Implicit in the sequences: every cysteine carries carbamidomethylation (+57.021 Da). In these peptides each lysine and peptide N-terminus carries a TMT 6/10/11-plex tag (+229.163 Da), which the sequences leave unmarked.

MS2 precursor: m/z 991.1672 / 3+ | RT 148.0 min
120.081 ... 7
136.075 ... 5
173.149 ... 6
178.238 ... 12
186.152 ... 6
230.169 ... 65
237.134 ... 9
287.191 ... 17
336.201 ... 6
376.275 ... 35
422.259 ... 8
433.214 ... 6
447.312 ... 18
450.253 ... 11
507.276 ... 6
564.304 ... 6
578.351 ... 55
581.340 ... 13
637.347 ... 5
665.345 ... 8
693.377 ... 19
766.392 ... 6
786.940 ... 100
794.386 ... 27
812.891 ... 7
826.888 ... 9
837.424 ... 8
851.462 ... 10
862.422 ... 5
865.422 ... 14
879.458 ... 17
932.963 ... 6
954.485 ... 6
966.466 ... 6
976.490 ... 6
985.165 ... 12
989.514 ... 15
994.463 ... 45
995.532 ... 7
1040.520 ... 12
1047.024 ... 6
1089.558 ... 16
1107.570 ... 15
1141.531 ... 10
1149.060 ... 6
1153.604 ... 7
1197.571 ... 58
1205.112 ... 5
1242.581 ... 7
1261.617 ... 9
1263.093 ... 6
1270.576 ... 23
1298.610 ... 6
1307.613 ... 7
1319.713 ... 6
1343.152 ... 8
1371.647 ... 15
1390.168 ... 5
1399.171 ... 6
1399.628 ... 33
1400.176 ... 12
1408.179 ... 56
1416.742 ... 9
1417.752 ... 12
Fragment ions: 376.275 -> y1+ +K, 447.312 -> y2+ +A, 578.351 -> y3+ +M, 693.377 -> y4+ +D, 879.458 -> y5+ +W, 1107.570 -> y7+ +DL, 1319.713 -> y9+ +VI, 786.940 -> y11++ +PR, 851.462 -> y12++ +E, 989.514 -> y14++ +FE, 1089.558 -> y16++ +AE, 1261.617 -> y20++, 1343.152 -> y21++ +Y, 287.191 -> b1+ +G, 450.253 -> b2+ +Y, 507.276 -> b3+ +G, 665.345 -> b5+ +GT, 794.386 -> b6+ +E, 865.422 -> b7+ +A, 994.463 -> b8+ +E, 1141.531 -> b9+ +F, 1270.576 -> b10+ +E, 1399.628 -> b11+ +E, 826.888 -> b13++ +PR, 932.963 -> b15++ +VI, 1047.024 -> b17++ +DL, 1197.571 -> b19++ +WD, 1263.093 -> b20++ +M, 1298.610 -> b21++ +A, 862.422 -> y5-NH3+, 422.259 -> a2+, 637.347 -> a5+, 766.392 -> a6+, 837.424 -> a7+, 966.466 -> a8+, 1242.581 -> a10+, 985.165 -> parent-H2O+++, 581.340 -> int PRVID, 120.081 -> imm(F), 136.075 -> imm(Y), 230.169 -> intact tag
ID: GYGGTEAEFEEPRVIDLWDMAK
Reliability: near certain
Close rivals: none found
Modifications: only the fixed ones | Precursor error: -1.4 ppm | Intensity explained: 77% | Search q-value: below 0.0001 | Protein: LDL receptor related protein associated protein 1 (LRPAP1, A0ABI7ZB08) | Residues: 400-421 | Order taken from the database: G4-T5, P12-R13, V14-I15, D16-L17

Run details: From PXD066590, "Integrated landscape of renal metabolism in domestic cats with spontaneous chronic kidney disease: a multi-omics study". Species of origin: Felis catus. Experimental condition: material: kidney cortex. Cleaved with trypsin. MS instrument: Orbitrap Fusion Lumos.